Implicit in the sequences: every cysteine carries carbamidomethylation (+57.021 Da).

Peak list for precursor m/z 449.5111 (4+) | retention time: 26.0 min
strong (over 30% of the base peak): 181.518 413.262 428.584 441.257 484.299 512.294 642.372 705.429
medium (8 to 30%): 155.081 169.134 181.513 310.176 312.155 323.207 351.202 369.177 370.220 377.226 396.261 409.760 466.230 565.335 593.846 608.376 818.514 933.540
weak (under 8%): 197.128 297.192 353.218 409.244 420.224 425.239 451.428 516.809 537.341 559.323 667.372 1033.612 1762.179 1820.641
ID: RAAAAAPGPVDLPAKVYK 99%
Modifications: none
Molecular formula: C82H135N23O22
Calculated monoisotopic mass: 1794.0152 Da
Precursor mass error: +0.1 ppm
Bonds covered: 13 of 17
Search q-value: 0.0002
Source protein: PF6 protein (CHLRE_10g434400v5, Q9ATK5)
Location: 838-855
Protein's organism: Chlamydomonas reinhardtii
Stretches of unproven order: R1-A4, Y17-K18
What each peak is:
441.257: b(5)
512.294: b(6)
428.584: y(12)^3
484.299: a(6)
642.372: y(12)^2
705.429: y(6)
413.262: a(5)
466.230: internal PGPVD
933.540: y(8)
593.846: y(11)^2
370.220: b(4)
155.081: internal PG
409.760: y(7)^2
312.155: internal PVD
310.176: y(2)
169.134: internal PV-CO
565.335: y(10)^2
396.261: internal PAKV
818.514: y(7)
351.202: internal PGPV
377.226: y(10)^3
369.177: internal GPVD
608.376: y(5)
516.809: y(9)^2
297.192: internal PAK
537.341: y(4)
353.218: y(6)^2
409.244: y(3)
559.323: internal PAKVY
425.239: internal PVDL
197.128: internal PV

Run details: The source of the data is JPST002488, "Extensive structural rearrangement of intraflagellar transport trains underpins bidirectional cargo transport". Organism(s): Chlamydomonas reinhardtii. Sample details: strain: CC-4422 (dhc1b-3, mt+); genotype: dhc1b-3 temperature-sensitive dynein-2 heavy chain mutant; material: cilia; treatment: 34 °C for 10 hours, in situ DSSO cross-linking; medium: Tris-acetate-phosphate (TAP); extract: DSSO cross-linked peptides, size exclusion chromatography fraction; fraction: SEC C4. The protease used was trypsin. Recorded on Orbitrap Eclipse.